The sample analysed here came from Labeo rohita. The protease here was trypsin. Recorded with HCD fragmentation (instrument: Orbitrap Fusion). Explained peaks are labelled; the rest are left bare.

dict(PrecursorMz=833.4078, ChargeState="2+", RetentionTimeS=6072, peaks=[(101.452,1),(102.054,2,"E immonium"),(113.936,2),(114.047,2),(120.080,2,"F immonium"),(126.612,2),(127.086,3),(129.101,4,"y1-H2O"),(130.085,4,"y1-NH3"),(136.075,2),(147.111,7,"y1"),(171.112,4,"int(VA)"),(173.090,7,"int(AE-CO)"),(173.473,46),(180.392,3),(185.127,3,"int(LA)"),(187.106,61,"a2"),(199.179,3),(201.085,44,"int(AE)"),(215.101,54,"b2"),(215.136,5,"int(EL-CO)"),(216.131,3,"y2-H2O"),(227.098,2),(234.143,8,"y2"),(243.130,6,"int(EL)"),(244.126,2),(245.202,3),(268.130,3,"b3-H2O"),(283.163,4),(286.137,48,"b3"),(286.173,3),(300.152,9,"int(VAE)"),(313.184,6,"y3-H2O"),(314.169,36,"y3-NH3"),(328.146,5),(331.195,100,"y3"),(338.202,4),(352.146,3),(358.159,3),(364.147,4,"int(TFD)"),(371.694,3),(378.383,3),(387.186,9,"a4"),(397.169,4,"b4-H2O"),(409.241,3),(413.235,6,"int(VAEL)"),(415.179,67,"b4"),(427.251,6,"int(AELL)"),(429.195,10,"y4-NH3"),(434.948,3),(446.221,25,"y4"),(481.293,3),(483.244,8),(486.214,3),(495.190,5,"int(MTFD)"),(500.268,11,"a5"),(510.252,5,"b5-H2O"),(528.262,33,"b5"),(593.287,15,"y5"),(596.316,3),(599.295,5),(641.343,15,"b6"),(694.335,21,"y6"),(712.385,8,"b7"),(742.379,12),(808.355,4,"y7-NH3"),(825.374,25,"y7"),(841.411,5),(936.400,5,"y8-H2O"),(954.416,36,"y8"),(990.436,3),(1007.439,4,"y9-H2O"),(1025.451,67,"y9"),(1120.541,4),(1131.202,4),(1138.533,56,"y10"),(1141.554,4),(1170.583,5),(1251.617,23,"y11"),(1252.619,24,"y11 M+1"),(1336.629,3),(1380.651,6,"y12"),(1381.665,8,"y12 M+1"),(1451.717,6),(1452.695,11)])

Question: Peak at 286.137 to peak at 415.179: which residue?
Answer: The residue matching the gap of 129.042 is glutamate (E), residue mass 129.043.

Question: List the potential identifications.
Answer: DVAELLAEMTFDPSK, confident